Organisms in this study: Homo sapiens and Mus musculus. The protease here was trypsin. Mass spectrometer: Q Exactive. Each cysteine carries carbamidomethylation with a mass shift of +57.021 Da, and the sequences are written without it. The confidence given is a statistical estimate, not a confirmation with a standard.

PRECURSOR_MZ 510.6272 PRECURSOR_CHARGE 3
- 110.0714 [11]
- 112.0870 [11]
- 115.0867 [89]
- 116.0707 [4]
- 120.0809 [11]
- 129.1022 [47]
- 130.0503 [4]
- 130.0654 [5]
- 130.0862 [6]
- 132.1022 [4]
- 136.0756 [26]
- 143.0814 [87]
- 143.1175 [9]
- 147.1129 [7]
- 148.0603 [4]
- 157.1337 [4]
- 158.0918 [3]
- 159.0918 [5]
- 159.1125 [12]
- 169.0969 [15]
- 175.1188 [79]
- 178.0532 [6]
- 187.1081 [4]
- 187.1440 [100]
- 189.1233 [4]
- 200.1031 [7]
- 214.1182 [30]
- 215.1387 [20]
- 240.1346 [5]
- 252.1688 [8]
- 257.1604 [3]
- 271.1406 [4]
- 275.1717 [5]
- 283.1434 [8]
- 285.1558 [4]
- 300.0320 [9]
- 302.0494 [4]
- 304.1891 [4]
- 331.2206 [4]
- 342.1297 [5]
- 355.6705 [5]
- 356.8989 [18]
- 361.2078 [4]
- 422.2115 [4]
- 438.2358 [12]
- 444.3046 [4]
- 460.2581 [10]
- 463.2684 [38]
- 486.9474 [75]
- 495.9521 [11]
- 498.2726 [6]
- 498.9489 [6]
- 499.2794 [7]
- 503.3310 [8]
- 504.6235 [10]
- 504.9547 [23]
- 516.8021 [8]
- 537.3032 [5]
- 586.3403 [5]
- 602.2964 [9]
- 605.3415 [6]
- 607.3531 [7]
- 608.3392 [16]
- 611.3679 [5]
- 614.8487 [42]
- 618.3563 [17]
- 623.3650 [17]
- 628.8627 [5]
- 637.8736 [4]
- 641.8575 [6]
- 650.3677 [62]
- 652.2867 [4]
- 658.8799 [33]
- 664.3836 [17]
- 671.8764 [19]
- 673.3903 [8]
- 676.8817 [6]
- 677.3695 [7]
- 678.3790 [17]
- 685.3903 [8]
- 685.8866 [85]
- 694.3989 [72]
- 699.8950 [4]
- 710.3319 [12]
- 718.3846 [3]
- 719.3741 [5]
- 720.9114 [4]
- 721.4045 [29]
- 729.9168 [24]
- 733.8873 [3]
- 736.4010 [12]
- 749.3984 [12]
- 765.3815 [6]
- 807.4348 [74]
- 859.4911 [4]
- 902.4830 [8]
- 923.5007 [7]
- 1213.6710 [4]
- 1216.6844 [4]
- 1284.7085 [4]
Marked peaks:
- y1, 175.1188
- y2, 331.2206
- y3, 444.3046
- y4^2, 304.1891
- y5, 721.4045
- y5^2, 361.2078
- y7^2, 460.2581
- y8^2, 516.8021
- y10^2, 623.3650
- y11^2, 658.8799
- y12^2, 694.3989
- y12^3, 463.2684
- y13^2, 729.9168
- y13^3, 486.9474
- b2, 143.0814
- b3, 214.1182
- b4, 285.1558
- b6, 498.2726
- b7, 611.3679
- b10, 923.5007
- b13^2, 678.3790
- y1-NH3, 158.0918
- y7-NH3, 902.4830
- y9-NH3^2, 586.3403
- y10-NH3^2, 614.8487
- y11-NH3^2, 650.3677
- y12-H2O^2, 685.3903
- y12-NH3^2, 685.8866
- y13-H2O^2, 720.9114
- a2, 115.0867
- a4, 257.1604
- precursor-H2O^3, 504.6235
- precursor-NH3^3, 504.9547
- int AAG, 200.1031
- int AAAG, 271.1406
- imm R-NH3, 112.0870
- imm Y, 136.0756
ID: AAAAGRIPTNYLRR [confident, 99%]
Calculated monoisotopic mass: 1528.8586 Da; Bonds covered: 11 of 13; Precursor neutral mass: 1528.860 Da; Order taken from the database: G5-R6, P8-T9
Probable second peptide in the scan: TIAQAVYGAK (2+), giving y1 147.1129, b2 215.1387, y3 275.1717, y4 438.2358, y5 537.3032, y6 608.3392, y7 736.4010, y8 807.4348